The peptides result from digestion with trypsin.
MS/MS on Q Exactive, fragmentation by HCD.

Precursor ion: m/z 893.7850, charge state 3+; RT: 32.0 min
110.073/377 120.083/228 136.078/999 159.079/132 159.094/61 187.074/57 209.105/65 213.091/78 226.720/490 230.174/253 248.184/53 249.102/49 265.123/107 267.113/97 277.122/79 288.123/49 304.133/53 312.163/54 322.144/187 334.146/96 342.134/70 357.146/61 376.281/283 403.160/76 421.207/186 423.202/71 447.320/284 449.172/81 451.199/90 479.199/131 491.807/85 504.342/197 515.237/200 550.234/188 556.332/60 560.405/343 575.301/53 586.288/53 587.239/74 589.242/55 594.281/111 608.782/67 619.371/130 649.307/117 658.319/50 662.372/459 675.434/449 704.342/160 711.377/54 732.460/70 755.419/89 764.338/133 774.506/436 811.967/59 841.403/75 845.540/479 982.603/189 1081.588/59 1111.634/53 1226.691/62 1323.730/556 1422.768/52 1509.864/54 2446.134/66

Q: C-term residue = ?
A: K, lysine.

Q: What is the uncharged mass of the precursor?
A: 2678.333 Da, from (m/z − 1.00728) × 3.

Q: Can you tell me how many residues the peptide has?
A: 23 amino acid residues.

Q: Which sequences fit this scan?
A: TGYTGEDGFEISVPDEHAVDLAK[TMT6plex] [very high]

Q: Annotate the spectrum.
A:
110.073: Imm-H
120.083: Imm-F
136.078: Imm-Y
159.079: b2
187.074: int GE
209.105: int HA
213.091: int PD
230.174: cleaved tag
249.102: int EH-H2O
265.123: int YT
267.113: int EH
277.122: int FE
288.123: int TGE
304.133: b3-H2O
312.163: int VPD
322.144: b3
334.146: int GFE
342.134: int PDE
376.281: y1
423.202: b4
447.320: y2
449.172: int EDGF
479.199: int PDEH
491.807: y7^2
550.234: int PDEHA
556.332: y8^2
560.405: y3
649.307: int PDEHAV
662.372: y10^2
675.434: y4
755.419: y12^2
774.506: y5
811.967: y13^2
845.540: y6
982.603: y7
1111.634: y8
1226.691: y9
1323.730: y10

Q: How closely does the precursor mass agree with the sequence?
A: The calculated value is m/z 893.7711, and the resulting error is +15.6 ppm.

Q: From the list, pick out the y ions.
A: y1, y2, y3, y4, y5, y6, y7, y8, y9, y10, y12 and y13.

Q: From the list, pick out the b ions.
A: b2, b3 and b4.